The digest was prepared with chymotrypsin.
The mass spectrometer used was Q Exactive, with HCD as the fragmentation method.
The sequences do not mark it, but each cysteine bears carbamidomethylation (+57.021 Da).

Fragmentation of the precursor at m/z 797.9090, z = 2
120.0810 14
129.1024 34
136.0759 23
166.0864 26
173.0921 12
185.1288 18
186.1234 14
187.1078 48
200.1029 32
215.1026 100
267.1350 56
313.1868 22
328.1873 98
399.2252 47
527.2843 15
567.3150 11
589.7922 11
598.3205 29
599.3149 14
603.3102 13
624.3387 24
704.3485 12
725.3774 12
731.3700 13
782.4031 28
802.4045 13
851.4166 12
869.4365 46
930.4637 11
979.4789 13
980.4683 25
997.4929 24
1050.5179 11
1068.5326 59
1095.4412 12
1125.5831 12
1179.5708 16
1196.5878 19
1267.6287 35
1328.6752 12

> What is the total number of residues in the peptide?
Peptide length = 16 residues.

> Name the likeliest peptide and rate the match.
{"DVIAQAQSGTGKTATF": "99%"}

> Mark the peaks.
166.0864 y1, 267.1350 y2, 567.3150 y5, 624.3387 y6, 725.3774 y7, 782.4031 y8, 869.4365 y9, 997.4929 y10, 1068.5326 y11, 1196.5878 y12, 1267.6287 y13, 215.1026 b2, 328.1873 b3, 399.2252 b4, 527.2843 b5, 598.3205 b6, 1328.6752 b14, 851.4166 y9-H2O, 979.4789 y10-H2O, 980.4683 y10-NH3, 1050.5179 y11-H2O, 1179.5708 y12-NH3, 589.7922 y12-H2O²⁺, 187.1078 a2, 173.0921 int TA, 185.1288 int IA, 186.1234 int GK, 200.1029 int AQ, 313.1868 int IAQ, 120.0810 imm(F)

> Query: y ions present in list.
y1, y2, y5, y6, y7, y8, y9, y10, y11, y12 and y13.